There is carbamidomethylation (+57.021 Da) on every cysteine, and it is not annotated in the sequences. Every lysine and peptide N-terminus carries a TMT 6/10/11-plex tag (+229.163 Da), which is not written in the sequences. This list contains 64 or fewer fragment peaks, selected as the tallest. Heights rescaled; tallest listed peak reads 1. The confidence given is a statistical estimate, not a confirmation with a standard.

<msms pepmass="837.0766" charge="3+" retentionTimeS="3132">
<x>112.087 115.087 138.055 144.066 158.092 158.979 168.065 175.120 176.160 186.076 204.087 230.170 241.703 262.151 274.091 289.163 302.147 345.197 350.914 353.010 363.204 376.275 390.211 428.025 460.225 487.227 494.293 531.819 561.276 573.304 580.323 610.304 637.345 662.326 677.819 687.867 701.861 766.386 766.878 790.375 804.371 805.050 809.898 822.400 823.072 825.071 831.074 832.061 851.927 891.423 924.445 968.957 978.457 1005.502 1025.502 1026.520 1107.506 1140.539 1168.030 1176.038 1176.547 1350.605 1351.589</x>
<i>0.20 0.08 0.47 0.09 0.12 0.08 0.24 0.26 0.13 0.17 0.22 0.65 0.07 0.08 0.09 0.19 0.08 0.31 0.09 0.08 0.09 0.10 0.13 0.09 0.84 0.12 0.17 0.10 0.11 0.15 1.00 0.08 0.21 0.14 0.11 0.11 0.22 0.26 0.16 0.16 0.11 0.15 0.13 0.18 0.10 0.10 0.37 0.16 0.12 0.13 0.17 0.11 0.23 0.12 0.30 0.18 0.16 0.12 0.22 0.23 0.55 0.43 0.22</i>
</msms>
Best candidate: DDLGKGDNEESTQTGNAGSR
Posterior probability: 0.99
Modifications: only the fixed ones
Formula: C94[13C]8H167N29[15N]2O42
Theoretical neutral mass: 2508.2094 Da
Mass error: -0.6 ppm
Explained intensity: 58%
Bond coverage: 15 of 19
Residues whose order the peaks leave open: G4-K5, G6-D7, G15-N16, A17-G18
Identified fragments:
175.120 y1+ +R
262.151 y2+ +S
390.211 y4+ +AG
561.276 y6+ +GN
662.326 y7+ +T
790.375 y8+ +Q
891.423 y9+ +T
978.457 y10+ +S
1107.506 y11+ +E
1350.605 y13+ +NE
968.957 y17++
1025.502 y18++ +L
345.197 b1+ +D
460.225 b2+ +D
573.304 b3+ +L
494.293 b5++ +GK
580.323 b7++ +GD
637.345 b8++ +N
701.861 b9++ +E
766.386 b10++ +E
809.898 b11++ +S
924.445 b13++ +TQ
158.092 y1-NH3+
302.147 y3-NH3+
487.227 y5-NH3+
851.927 b12-NH3++
831.074 prec-H2O+++
112.087 immonium R-NH3
230.170 intact tag

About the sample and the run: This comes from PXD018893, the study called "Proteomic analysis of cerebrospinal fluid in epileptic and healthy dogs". Biological source: Canis lupus familiaris. The sample: material: cerebrospinal fluid. Protease for the digest: trypsin. Instrument for these spectra: Q Exactive Plus.